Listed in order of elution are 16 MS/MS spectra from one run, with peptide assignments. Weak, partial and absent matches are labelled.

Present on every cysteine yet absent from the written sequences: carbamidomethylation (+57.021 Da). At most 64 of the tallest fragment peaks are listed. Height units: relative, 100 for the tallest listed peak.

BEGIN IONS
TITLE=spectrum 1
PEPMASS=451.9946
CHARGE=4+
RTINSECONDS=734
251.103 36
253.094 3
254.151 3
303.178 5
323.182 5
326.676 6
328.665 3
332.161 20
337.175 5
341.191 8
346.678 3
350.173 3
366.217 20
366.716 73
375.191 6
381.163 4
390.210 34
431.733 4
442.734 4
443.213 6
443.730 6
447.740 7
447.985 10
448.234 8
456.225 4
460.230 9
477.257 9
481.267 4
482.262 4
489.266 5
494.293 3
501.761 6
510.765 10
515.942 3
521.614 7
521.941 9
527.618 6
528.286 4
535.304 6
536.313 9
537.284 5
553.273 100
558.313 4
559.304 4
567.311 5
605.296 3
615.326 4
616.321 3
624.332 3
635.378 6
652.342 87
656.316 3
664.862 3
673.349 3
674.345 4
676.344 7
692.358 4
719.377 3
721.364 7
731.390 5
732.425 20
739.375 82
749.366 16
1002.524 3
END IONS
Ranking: no peptide assigned
Observed mass: 1803.949 Da

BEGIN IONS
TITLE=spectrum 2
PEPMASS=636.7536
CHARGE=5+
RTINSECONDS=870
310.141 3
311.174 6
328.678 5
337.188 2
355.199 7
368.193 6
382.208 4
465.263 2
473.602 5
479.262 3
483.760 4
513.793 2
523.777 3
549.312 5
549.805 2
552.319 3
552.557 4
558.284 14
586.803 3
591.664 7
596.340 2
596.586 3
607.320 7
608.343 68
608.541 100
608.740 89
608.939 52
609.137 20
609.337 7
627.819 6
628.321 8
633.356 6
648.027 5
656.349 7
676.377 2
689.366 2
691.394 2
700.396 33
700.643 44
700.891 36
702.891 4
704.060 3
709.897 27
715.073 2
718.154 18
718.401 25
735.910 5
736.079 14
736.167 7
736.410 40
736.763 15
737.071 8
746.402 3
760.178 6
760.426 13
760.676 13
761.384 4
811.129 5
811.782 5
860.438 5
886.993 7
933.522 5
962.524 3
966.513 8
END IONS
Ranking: unidentified
Observed mass: 3178.732 Da

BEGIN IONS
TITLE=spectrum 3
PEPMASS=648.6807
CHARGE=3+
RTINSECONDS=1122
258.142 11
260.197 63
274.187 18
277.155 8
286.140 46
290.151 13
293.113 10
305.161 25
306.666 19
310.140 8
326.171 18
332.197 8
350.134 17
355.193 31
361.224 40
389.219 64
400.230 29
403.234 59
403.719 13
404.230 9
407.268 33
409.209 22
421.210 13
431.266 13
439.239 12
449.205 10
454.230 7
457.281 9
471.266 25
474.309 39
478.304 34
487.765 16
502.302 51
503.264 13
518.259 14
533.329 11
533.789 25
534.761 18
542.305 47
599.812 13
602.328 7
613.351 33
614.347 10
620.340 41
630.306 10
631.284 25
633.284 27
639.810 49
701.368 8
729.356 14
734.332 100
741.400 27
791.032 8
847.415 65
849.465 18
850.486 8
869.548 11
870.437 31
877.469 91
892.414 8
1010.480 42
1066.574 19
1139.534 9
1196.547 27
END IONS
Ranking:
#1 GGFRPPPPAPVEQAAAPQR picked at isotope +1, 99%
Modified residues: none
Elemental formula: C87H135N27O24
Intensity explained: 30%
Protein match: non-specific serine/threonine protein kinase (MXAN_2315, Q1D9Y8)
Residues: 274-292
Observed mass: 1943.020 Da (M+1 peak)
Residues whose order the peaks leave open: G1-P5, Q13-A14, P17-R19
Identified fragments: 258.142 -> b5^2; 306.666 -> b6^2; 326.171 -> PVE internal; 355.193 -> b7^2; 389.219 -> PPPP internal; 400.230 -> y3; 403.719 -> b8^2; 439.239 -> b9^2; 454.230 -> PVEQ internal; 471.266 -> y4; 487.765 -> b10^2; 533.789 -> y10^2; 542.305 -> y5; 701.368 -> b14^2; 741.400 -> y7; 870.437 -> y8; 877.469 -> b9; 1066.574 -> y10

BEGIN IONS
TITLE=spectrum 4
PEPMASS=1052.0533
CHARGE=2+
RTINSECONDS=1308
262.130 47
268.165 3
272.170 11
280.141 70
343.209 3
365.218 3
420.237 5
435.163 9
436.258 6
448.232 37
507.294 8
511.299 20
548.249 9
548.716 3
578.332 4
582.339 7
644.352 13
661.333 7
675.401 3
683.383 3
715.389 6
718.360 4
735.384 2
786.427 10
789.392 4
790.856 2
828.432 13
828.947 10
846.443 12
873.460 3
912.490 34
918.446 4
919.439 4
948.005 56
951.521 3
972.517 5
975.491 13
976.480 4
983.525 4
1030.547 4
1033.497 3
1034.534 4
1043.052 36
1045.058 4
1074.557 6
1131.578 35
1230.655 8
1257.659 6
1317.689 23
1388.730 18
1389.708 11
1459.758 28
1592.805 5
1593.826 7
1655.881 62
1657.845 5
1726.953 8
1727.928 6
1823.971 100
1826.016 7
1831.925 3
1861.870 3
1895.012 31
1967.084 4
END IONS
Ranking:
#1 HAAPAPVAASVGVEYTAPAAPR, 99%
Modified residues: none
Elemental formula: C94H147N27O28
Error: +0.6 ppm
Intensity explained: 85%
Protein match: Biotin carboxyl carrier protein of acetyl-CoA carboxylase (accB, Q1D0B8)
Residues: 75-96
Observed mass: 2102.092 Da
Residues whose order the peaks leave open: P4-A5, P6-V7, P18-A19, P21-R22
Identified fragments: 262.130 -> b3-18; 268.165 -> APV internal; 272.170 -> y2; 280.141 -> b3; 343.209 -> y3; 365.218 -> PAPV internal; 420.237 -> a5; 436.258 -> PAPVA internal; 448.232 -> b5; 507.294 -> PAPVAA internal; 511.299 -> y5; 582.339 -> y6; 644.352 -> b7; 683.383 -> y7; 715.389 -> b8; 786.427 -> b9; 828.432 -> y17^2; 846.443 -> y8; 873.460 -> b10; 912.490 -> y19^2; 948.005 -> y20^2; 972.517 -> b11; 975.491 -> y9; 983.525 -> y21^2; 1043.052 -> prec-18^2; 1074.557 -> y10; 1131.578 -> y11; 1230.655 -> y12; 1257.659 -> b14; 1317.689 -> y13; 1388.730 -> y14; 1459.758 -> y15; 1592.805 -> b17; 1655.881 -> y17; 1823.971 -> y19; 1831.925 -> b20; 1895.012 -> y20

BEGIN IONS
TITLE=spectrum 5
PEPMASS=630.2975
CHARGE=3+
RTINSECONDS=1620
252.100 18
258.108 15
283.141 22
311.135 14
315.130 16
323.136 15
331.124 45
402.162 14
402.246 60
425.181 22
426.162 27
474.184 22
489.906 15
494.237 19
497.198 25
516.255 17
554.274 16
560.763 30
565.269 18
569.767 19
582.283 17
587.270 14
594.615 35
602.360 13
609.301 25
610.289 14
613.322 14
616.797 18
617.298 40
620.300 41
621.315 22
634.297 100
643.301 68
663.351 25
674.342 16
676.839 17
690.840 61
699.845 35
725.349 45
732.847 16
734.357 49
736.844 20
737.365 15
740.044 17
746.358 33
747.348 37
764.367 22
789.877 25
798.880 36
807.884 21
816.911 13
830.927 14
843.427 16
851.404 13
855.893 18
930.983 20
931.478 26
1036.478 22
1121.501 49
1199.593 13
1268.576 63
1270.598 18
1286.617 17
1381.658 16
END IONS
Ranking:
#1 QAGADAIHPGYGFLSENAA, 90%
Modified residues: none
Elemental formula: C83H121N23O28
Error: -2.4 ppm
Intensity explained: 54%
Protein match: Propionyl-CoA carboxylase, alpha subunit (pccA, Q1DDA2)
Residues: 74-92
Observed mass: 1887.871 Da
Residues whose order the peaks leave open: Q1-H8, P9-G12, S15-E16, N17-A19
Identified fragments: 258.108 -> y3-17; 311.135 -> b4-17; 315.130 -> ENA internal; 331.124 -> SEN internal; 402.162 -> SENA internal; 425.181 -> b5-18; 426.162 -> b5-17; 474.184 -> y5-17; 497.198 -> b6-17; 560.763 -> b12-18^2; 569.767 -> b12^2; 587.270 -> y6-17; 609.301 -> b7-18; 610.289 -> b7-17; 634.297 -> b13-18^2; 643.301 -> b13^2; 690.840 -> b14-18^2; 699.845 -> b14^2; 734.357 -> b15-18^2; 746.358 -> b8-18; 747.348 -> b8-17; 764.367 -> b8; 798.880 -> b16-18^2; 807.884 -> b16^2; 855.893 -> b17-18^2; 1121.501 -> b12-17; 1268.576 -> b13-17; 1381.658 -> b14-17

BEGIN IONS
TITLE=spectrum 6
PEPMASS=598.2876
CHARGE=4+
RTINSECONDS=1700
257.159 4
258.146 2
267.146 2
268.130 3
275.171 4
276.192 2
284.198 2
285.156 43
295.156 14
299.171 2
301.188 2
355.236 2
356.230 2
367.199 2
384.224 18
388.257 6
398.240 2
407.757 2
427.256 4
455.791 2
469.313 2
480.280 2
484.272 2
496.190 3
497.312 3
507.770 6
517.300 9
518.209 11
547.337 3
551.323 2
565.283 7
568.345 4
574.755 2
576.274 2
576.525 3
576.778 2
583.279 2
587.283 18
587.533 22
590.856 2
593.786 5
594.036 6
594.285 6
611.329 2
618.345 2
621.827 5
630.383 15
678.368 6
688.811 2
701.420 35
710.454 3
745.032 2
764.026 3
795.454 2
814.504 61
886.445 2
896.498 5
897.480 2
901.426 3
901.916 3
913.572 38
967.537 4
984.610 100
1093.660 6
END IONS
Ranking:
#1 TGGATFLAYDLIDKAPEERER plus a calcium ion in place of two protons (+37.947 Da), site not determined, 40%
Observed mass: 2389.121 Da
Identified fragments: 295.156 -> y4^2; 507.770 -> y8^2; 565.283 -> y9^2; 593.786 -> prec-18^4; 594.036 -> prec-17^4; 594.285 -> prec-17^4 M+1; 621.827 -> y10^2; 678.368 -> y11^2; 886.445 -> y7; 901.426 -> b17^2

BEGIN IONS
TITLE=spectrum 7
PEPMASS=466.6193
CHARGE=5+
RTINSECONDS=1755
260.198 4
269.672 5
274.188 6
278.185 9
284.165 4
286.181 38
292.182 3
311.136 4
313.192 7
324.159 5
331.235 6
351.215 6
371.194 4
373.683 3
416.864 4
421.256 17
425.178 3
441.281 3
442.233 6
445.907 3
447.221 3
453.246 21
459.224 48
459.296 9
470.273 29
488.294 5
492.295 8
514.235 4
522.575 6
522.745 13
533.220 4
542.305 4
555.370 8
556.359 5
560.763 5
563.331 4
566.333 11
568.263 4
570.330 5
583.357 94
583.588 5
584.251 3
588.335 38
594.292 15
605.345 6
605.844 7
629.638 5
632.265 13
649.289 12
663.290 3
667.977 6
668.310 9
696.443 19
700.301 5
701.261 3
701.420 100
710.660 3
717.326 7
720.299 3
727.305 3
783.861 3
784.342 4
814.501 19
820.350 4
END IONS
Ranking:
#1 QAGADAIHPGYGFLSENAAFVR, carrying a calcium ion in place of two protons (+37.947 Da) at an undetermined site, 40%
Observed mass: 2328.060 Da
Identified fragments: 274.188 -> y2; 311.136 -> b4-17; 373.683 -> b8-18^2; 421.256 -> y3; 425.178 -> b5-18; 492.295 -> y4; 514.235 -> b6; 522.745 -> y9^2; 560.763 -> b12-18^2; 563.331 -> y5; 568.263 -> y15^3; 629.638 -> y17^3; 667.977 -> y18^3; 668.310 -> y18^3 M+1; 710.660 -> y20^3

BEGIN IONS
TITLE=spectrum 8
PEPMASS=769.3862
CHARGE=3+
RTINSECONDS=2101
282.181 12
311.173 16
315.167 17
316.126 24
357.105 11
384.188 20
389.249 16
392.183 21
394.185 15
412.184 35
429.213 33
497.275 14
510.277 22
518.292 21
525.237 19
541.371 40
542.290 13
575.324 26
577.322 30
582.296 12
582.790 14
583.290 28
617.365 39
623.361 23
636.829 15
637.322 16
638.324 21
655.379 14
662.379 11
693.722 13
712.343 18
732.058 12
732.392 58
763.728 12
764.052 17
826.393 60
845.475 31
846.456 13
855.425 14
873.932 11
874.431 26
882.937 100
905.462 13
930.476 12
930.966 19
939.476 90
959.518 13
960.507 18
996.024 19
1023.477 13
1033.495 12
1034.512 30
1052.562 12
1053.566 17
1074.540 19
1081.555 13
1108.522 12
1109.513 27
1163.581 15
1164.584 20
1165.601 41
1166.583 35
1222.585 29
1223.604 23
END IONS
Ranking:
#1 SGGNLLLLDEPTNDLDVETLR, carrying a sodium ion in place of a proton (+21.982 Da) at an undetermined site, 90%
Protein match: Energy-dependent translational throttle protein EttA (mac1, Q1DEU5)
Residues: 464-484
Observed mass: 2305.137 Da
Identified fragments: 316.126 -> b4; 389.249 -> y3; 412.184 -> b5-17; 429.213 -> b5; 518.292 -> y4; 542.290 -> b6; 617.365 -> y5; 636.829 -> y11^2; 655.379 -> b7; 712.343 -> y12^2; 732.392 -> y6; 826.393 -> y14^2; 845.475 -> y7; 873.932 -> y15-18^2; 874.431 -> y15-17^2; 882.937 -> y15^2; 930.476 -> y16-18^2; 930.966 -> y16-17^2; 939.476 -> y16^2; 960.507 -> y8; 996.024 -> y17^2; 1034.512 -> b10; 1074.540 -> y9; 1081.555 -> y19^2

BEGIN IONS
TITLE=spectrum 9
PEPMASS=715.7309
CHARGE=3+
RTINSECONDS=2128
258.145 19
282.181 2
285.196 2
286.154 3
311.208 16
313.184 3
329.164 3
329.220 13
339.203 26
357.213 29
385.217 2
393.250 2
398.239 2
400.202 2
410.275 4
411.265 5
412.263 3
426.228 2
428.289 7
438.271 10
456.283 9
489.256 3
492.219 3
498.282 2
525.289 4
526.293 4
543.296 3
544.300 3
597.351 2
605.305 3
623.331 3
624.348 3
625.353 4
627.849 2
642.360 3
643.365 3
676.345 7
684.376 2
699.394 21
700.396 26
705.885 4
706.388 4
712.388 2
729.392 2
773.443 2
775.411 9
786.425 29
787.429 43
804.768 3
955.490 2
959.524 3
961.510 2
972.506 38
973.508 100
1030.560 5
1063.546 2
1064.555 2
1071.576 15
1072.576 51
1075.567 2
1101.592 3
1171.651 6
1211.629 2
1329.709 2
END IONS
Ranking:
#1 GKIIGIDLGTTNSVVAIMEGR picked at isotope +1, 80%
Observed mass: 2144.171 Da (M+1 peak)
Identified fragments: 282.181 -> b3-17; 492.219 -> y4; 605.305 -> y5; 676.345 -> y6; 775.411 -> y7; 961.510 -> y9; 1075.567 -> y10

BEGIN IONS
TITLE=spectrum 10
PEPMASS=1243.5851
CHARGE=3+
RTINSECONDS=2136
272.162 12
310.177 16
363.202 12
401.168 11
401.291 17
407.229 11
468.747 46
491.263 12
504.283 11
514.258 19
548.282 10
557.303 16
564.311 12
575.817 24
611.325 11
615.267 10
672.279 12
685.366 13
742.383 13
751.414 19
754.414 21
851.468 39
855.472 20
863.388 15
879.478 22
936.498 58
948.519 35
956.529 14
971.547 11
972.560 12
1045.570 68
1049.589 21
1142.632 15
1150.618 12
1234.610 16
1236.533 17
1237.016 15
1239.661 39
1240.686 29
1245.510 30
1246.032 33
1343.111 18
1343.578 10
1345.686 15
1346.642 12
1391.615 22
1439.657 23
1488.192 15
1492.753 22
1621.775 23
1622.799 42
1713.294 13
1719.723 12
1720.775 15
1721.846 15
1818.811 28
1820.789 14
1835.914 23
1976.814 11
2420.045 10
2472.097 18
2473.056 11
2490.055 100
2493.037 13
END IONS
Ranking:
#1 GLDDIEMDDVDMDRVVGLDGEEAPPPPPPPAQGITA, 90%
Modified residues: none
Elemental formula: C159H250N40O59S2
Error: +2.7 ppm
Intensity explained: 42%
Protein match: Pentapeptide repeat protein (MXAN_5913, Q1CZX3)
Residues: 125-160
Observed mass: 3727.733 Da
Residues whose order the peaks leave open: G1-D4, E6-V15, G17-A23, P29-G33, I34-A36
Identified fragments: 272.162 -> GIT internal; 363.202 -> APPP internal; 401.168 -> b4; 491.263 -> PPPAQ internal; 514.258 -> b5; 754.414 -> y8; 851.468 -> y9; 948.519 -> y10; 1045.570 -> y11; 1142.632 -> y12; 1236.533 -> b23-18^2; 1237.016 -> b23-17^2; 1239.661 -> y13; 1439.657 -> b27^2; 1488.192 -> b28^2; 1713.294 -> b33^2; 1719.723 -> b15; 1818.811 -> b16; 1835.914 -> y19-18; 2472.097 -> b23-18; 2473.056 -> b23-17; 2490.055 -> b23

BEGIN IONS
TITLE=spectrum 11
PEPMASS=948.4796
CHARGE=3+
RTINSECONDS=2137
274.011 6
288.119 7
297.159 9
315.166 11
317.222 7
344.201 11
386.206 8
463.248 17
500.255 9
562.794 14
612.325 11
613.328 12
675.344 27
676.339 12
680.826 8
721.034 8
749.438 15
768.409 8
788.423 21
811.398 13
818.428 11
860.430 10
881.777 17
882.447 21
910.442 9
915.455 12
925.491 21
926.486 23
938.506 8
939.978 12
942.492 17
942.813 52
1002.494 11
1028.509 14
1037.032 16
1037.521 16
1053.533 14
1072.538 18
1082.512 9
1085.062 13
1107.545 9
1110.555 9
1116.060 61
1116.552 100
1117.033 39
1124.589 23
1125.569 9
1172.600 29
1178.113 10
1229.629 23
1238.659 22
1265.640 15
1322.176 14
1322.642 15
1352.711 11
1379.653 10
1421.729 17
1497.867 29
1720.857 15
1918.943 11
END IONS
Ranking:
#1 VTNANLSAAADNLTLEVAQHLGENTVR, carrying a sodium ion in place of a proton (+21.982 Da) at an undetermined site, 90%
Protein match: ATP synthase subunit beta (atpD, Q1CX36)
Residues: 37-63
Observed mass: 2842.417 Da
Identified fragments: 297.159 -> b3-18; 315.166 -> b3; 386.206 -> b4; 463.248 -> y8^2; 500.255 -> b5; 562.794 -> y10^2; 612.325 -> y11^2; 613.328 -> b6; 675.344 -> y6; 788.423 -> y7; 881.777 -> y25^3; 915.455 -> y26^3; 925.491 -> y8; 942.492 -> prec-18^3; 942.813 -> prec-17^3; 1028.509 -> b20^2; 1037.032 -> y19^2; 1053.533 -> y9; 1072.538 -> y20^2; 1085.062 -> b21^2; 1107.545 -> y10-17; 1116.060 -> y21^2; 1124.589 -> y10; 1172.600 -> y22^2; 1229.629 -> y23^2; 1322.176 -> y25^2; 1352.711 -> y12; 1918.943 -> b19

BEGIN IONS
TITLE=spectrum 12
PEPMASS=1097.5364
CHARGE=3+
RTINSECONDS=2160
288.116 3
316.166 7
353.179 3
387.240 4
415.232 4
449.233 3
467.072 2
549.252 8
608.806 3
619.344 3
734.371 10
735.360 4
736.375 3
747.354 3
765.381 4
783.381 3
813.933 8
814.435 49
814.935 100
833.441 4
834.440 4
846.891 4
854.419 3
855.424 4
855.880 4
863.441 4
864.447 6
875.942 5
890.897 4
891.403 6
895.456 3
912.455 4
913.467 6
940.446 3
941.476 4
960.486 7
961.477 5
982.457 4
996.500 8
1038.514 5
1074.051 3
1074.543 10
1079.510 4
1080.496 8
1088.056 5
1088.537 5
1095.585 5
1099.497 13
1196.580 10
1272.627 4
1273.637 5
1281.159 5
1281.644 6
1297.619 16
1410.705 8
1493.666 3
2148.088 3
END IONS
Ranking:
#1 MKQTAEDYLGEQVSEAVITVPAYFNDSQR picked at isotope +1, 80%
Observed mass: 3289.587 Da (M+1 peak)
Identified fragments: 549.252 -> y9^2; 747.354 -> b13^2; 846.891 -> b15-17^2; 855.424 -> y15^2; 890.897 -> b16^2; 891.403 -> b16^2 M+1; 940.446 -> b17^2; 982.457 -> y8-18; 1038.514 -> b19-18^2; 1079.510 -> y9-18; 1080.496 -> b9; 1088.056 -> b20-18^2; 1088.537 -> b20-17^2; 1196.580 -> y10; 1297.619 -> y11; 1410.705 -> y12; 1493.666 -> b13

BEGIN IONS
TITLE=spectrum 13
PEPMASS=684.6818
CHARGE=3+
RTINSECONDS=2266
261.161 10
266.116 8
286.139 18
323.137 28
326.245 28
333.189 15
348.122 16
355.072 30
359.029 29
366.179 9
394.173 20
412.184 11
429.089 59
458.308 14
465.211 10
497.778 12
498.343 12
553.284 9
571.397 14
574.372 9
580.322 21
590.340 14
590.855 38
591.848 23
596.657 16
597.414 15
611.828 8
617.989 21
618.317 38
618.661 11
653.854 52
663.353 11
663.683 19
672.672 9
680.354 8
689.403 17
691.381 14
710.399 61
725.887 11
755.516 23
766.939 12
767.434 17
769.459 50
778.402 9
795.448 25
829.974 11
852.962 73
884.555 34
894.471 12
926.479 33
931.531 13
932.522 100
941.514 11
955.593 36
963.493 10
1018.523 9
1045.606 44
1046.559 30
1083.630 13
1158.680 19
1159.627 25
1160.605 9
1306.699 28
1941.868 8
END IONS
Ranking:
#1 AEM(ox)N(deam)GIIFIDEIDKIASR, 90%
Modified residues: oxidation on M3 and deamidation on N4
Elemental formula: C89H146N22O31S
Error: -0.5 ppm
Intensity explained: 36%
Protein match: ATP-dependent protease ATPase subunit HslU (hslU, Q1D801)
Residues: 260-277
Observed mass: 2051.024 Da
Residues whose order the peaks leave open: A1-E2, E11-I12, K14-I15, A16-R18
Identified fragments: 286.139 -> N(deam)GI internal; 333.189 -> y3; 348.122 -> b3; 574.372 -> y5; 580.322 -> y10^2; 617.989 -> y16^3; 653.854 -> y11^2; 663.353 -> prec-64^3; 663.683 -> prec-64^3 M+1; 689.403 -> y6; 710.399 -> y12^2; 766.939 -> y13^2; 767.434 -> y13^2 M+1; 795.448 -> y14^2; 852.962 -> y15^2; 926.479 -> y16^2; 931.531 -> y8; 1046.559 -> y9; 1159.627 -> y10; 1306.699 -> y11

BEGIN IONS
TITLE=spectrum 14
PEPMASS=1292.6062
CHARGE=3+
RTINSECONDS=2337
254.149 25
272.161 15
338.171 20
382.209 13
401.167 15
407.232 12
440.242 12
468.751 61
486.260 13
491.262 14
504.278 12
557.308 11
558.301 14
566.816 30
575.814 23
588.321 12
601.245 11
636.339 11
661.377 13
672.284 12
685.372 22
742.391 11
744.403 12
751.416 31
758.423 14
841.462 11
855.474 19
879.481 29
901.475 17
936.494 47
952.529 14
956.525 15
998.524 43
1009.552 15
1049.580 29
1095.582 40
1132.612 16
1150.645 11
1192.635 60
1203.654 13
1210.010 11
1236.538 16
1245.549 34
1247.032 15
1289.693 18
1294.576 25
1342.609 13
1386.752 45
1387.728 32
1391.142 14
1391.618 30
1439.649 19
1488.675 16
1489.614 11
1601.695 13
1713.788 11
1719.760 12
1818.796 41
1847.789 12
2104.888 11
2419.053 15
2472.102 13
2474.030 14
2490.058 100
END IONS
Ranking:
#1 GLDDIEMDDVDMDRVVGLDGEEAPPPPPPPAQGITAF, 90%
Modified residues: none
Elemental formula: C168H259N41O60S2
Error: +1.3 ppm
Intensity explained: 45%
Protein match: Pentapeptide repeat protein (MXAN_5913, Q1CZX3)
Residues: 125-161
Observed mass: 3874.797 Da
Residues whose order the peaks leave open: G1-D4, I5-V16, G17-E22, P29-A31, Q32-I34, T35-F37
Identified fragments: 254.149 -> GIT-18 internal; 272.161 -> GIT internal; 338.171 -> y3; 401.167 -> b4; 491.262 -> PPPAQ internal; 557.308 -> PPPPPA internal; 636.339 -> y6; 901.475 -> y9; 998.524 -> y10; 1095.582 -> y11; 1192.635 -> y12; 1210.010 -> b22^2; 1236.538 -> b23-18^2; 1245.549 -> b23^2; 1289.693 -> y13; 1342.609 -> b25^2; 1386.752 -> y14; 1391.142 -> b26^2; 1439.649 -> b27^2; 1818.796 -> b16; 2419.053 -> b22; 2472.102 -> b23-18; 2490.058 -> b23

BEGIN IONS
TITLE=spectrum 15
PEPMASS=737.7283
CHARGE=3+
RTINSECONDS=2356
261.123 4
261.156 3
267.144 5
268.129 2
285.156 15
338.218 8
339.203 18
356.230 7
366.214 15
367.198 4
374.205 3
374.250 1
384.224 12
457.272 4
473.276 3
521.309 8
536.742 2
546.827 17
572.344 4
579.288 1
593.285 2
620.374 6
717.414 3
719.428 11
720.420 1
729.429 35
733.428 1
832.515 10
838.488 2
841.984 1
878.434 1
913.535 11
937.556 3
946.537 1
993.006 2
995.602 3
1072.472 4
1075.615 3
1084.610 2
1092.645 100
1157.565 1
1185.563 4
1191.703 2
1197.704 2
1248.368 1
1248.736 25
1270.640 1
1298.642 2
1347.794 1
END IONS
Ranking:
#1 LIMQYASENLIPVTLELGGK with a sodium ion in place of a proton (+21.982 Da) (unlocalised), 40%
Observed mass: 2210.163 Da
Identified fragments: 261.156 -> y3; 356.230 -> y4-18; 457.272 -> y9^2; 717.414 -> y7; 913.535 -> y9; 993.006 -> y18^2; 1072.472 -> b9; 1157.565 -> a10; 1185.563 -> b10; 1270.640 -> a11; 1298.642 -> b11

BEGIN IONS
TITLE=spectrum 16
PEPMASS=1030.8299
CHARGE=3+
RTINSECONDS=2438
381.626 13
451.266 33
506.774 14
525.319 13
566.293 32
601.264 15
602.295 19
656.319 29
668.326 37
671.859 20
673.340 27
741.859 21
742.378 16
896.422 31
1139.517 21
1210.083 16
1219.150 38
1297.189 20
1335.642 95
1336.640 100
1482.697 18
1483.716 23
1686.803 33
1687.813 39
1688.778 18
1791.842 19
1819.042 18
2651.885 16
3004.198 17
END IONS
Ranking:
#1 ATIANMAPEYGATIGFFPVDEESLN(deam)YLR, 90%
Modified residues: deamidation on N25
Elemental formula: C140H208N32O45S
Error: -0.4 ppm
Intensity explained: 59%
Protein match: Aconitate hydratase (acnA, Q1DCK3)
Residues: 295-322
Observed mass: 3089.468 Da
Residues whose order the peaks leave open: A1-M6, P8-I14, G15-F16, P18-V19, D20-L24, Y26-R28
Identified fragments: 451.266 -> y3; 566.293 -> y4; 602.295 -> b6; 668.326 -> y11^2; 673.340 -> b7; 741.859 -> y12^2; 1139.517 -> y9; 1335.642 -> y11; 1336.640 -> y11 M+1; 1482.697 -> y12; 1686.803 -> y14; 1687.813 -> y14 M+1

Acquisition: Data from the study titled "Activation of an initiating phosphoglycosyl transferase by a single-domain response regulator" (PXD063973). The sample material stems from Myxococcus xanthus DK 1622. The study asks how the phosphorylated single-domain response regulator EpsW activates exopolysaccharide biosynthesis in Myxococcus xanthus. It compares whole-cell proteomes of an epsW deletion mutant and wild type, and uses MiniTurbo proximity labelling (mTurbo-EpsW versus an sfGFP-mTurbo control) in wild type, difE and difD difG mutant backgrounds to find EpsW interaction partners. Conditions of this sample: strain: DK1622 background; material: cells. Proteins were cut into peptides with trypsin. The fragmentation method was HCD, and the measurements were made on Orbitrap Exploris 480.